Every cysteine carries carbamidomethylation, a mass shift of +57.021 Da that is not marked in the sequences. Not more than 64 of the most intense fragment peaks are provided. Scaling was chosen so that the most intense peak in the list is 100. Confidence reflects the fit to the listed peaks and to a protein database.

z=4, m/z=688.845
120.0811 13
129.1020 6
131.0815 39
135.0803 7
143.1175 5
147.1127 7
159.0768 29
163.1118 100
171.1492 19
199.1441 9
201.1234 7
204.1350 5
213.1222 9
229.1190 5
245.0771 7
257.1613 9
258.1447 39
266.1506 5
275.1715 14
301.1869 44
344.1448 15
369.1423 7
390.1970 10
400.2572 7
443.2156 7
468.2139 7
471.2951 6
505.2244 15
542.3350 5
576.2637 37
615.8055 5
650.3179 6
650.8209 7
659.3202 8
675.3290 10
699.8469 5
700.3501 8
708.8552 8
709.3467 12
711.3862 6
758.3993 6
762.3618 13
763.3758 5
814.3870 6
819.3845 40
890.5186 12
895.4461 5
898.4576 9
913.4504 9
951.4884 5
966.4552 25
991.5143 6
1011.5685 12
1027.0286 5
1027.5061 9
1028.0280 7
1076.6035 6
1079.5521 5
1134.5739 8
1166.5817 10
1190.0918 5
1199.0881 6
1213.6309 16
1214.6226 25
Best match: SAVVEDVAWHLLHESLFGSVADDQK
Est. probability: 0.99
Intensity explained: 43%; Backbone bonds with an ion: 15 of 24; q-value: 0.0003; Protein: Histone-binding protein RBBP7 (RBBP7, Q16576); Residues: 226-250; Species: Homo sapiens; Observed mass: 2751.351 Da; Peptide ends: one end was not made by the enzyme
Peak assignments: y8 at 819.3845, a2 at 131.0815, b3 at 258.1447, y5 at 576.2637, b2 at 159.0768, y9 at 966.4552, y4 at 505.2244, VED internal at 344.1448, y2 at 275.1715, y7 at 762.3618, immonium F at 120.0811, y6 at 675.3290, y11 at 1166.5817, y3 at 390.1970, y2-H2O at 257.1613, y16(2+) at 898.4576, b7 at 700.3501, y1 at 147.1127, VVED internal at 443.2156, y1-H2O at 129.1020, y10 at 1079.5521

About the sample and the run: organism=Homo sapiens. Conditions of this sample: strain: HEK293T; material: cells; genotype: 3x-FLAG empty vector; treatment: anti-FLAG pull-down; extract: anti-FLAG immunoprecipitation. Digestion enzyme: trypsin. Fragmentation by HCD; spectra measured on Orbitrap Fusion.